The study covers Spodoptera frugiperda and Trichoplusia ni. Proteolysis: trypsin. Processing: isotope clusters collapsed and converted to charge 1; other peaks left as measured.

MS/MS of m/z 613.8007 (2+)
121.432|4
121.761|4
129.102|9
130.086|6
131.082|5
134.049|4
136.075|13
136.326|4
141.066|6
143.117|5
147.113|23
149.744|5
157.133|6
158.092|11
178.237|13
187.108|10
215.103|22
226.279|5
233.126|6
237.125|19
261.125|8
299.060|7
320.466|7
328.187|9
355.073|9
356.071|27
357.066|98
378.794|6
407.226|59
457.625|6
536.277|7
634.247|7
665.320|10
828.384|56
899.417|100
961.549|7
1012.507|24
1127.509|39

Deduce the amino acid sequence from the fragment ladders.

The uncharged mass of the precursor at m/z 613.8007 (2+) is 1225.587 Da.

Starting from water plus a proton (19.018), the y series reads from the C-terminus:
y1 147.113: +128.095 = K
y3 407.226: +260.113 = a mass that would fit L/I + M(+15.99), or P + Y
y4 536.277: +129.051 = E
y5 665.320: +129.043 = E
y6 828.384: +163.064 = Y
y7 899.417: +71.033 = A
y8 1012.507: +113.090 = L/I
End of the y ladder to MH+: 214.09 = a mass that would fit D + V

b-ion series, N-terminus onward, starting at 1.007 (a proton):
b2 215.103: +214.096 = a mass that would fit D + V
b3 328.187: +113.084 = L/I

That gives <gap 214.096>LAYEE<gap 260.113>K; these steps do not settle the rest. Read L as L or I.

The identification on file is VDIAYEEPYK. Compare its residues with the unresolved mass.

The gap of 214.096 is VD, calculated 214.095.
The gap of 260.113 is PY, calculated 260.116.
Whole peptide: calculated 1225.587 Da, measured 1225.587.

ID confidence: very strong, 99%
Fragment annotation: 147.113 y1; 407.226 y3; 536.277 y4; 665.320 y5; 828.384 y6; 899.417 y7; 1012.507 y8; 1127.509 y9; 215.103 b2; 328.187 b3; 129.102 y1-18; 130.086 y1-17; 187.108 a2; 261.125 internal-PY; 136.075 immonium Y